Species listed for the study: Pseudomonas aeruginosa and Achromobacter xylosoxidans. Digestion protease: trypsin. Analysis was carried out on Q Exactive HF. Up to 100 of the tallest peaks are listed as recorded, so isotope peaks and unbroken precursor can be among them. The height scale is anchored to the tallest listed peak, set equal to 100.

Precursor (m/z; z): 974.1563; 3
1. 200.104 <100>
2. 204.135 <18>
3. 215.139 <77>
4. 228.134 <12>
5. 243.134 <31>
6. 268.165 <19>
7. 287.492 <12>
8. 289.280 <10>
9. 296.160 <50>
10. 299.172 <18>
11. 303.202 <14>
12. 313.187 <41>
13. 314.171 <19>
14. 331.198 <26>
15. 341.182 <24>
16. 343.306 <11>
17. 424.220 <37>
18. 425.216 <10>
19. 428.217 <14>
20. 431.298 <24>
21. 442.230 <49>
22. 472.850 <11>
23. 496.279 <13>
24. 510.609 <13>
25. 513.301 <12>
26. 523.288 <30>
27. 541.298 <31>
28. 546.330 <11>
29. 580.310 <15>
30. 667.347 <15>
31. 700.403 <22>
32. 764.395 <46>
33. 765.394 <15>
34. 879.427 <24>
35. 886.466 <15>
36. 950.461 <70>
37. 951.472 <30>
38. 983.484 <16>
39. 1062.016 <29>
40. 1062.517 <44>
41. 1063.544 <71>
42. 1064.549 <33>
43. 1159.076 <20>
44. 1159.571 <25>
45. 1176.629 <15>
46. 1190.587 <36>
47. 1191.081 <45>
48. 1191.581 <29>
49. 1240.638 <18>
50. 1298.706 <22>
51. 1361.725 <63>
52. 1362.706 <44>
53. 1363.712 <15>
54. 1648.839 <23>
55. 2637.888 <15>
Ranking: {"EIAQVGSISANSDSSIGQIIADAM[Oxidation]DKVGK": "99%"}
Mods: oxidation on M24 | Formula: C121H206N34O47S | Monoisotopic mass: 2919.4495 Da | Precursor error: -0.8 ppm | Bonds covered: 14 of 28 | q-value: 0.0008 | Protein: Chaperonin GroEL (groL, A0A0X8P2I1) | Protein positions: 143-171 | Organism: Alcaligenes xylosoxydans | Order taken from the database: E1-I2, G6-I8, S9-Q18, A23-M24, G28-K29
Assignments:
y2 +GK	204.135
y3 +V	303.202
y4 +K	431.298
y5 +D	546.330
y7 +AM[Oxidation]	764.395
y8 +D	879.427
y9 +A	950.461
y10 +I	1063.544
y11 +I	1176.629
y21^2+	1062.016
y24^2+ +GSI	1190.587
b2 +EI	243.134
b3 +A	314.171
b4 +Q	442.230
b5 +V	541.298
y7-64	700.403
y9-64	886.466
b3-18	296.160
b4-18	424.220
b5-18	523.288
b6-18	580.310
b7-18	667.347
a2	215.139
a5	513.301
internal AQ	200.104
internal QV	228.134
internal AQV	299.172
internal IAQ	313.187
y7 13C	765.394
y9 13C	951.472
y21^2+ 13C	1062.517
y10 13C	1064.549
y24^2+ 13C	1191.081
y24^2+ 13C2	1191.581